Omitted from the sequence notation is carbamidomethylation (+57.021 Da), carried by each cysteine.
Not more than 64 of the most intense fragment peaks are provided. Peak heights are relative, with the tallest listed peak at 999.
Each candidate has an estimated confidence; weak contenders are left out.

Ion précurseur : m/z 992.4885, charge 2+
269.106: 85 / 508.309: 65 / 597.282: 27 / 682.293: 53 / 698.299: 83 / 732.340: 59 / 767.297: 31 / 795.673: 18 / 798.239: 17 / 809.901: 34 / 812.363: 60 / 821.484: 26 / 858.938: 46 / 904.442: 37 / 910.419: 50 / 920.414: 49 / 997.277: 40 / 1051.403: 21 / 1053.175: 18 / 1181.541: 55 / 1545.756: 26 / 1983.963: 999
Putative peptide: HMVAASHENGEAELFLTK
Confidence in the match: very likely
Formula: C86H134N24O28S
Theoretical neutral mass: 1982.9520 Da
Explained intensity: 73%
Cleavages seen: 7 of 17
Protein: FkbM methyltransferase family protein (CCNA_01165, A0A0H3C7G3)
Measured neutral mass: 1982.962 Da
Residues whose order the peaks leave open: H1-M2, V3-A4, A5-S6, H7-E11, A12-E13, L16-K18
Fragment ions: 269.106 (b2), 508.309 (y4), 597.282 (b6), 682.293 (b13^2), 812.363 (b15^2), 821.484 (y7), 910.419 (b17-18^2), 1545.756 (y14), 1983.963 (parent)

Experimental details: The sample material stems from Caulobacter vibrioides NA1000. Sample conditions: strain: NA1000; material: whole cells. Protease used: trypsin. Mass spectrometer used: timsTOF Pro.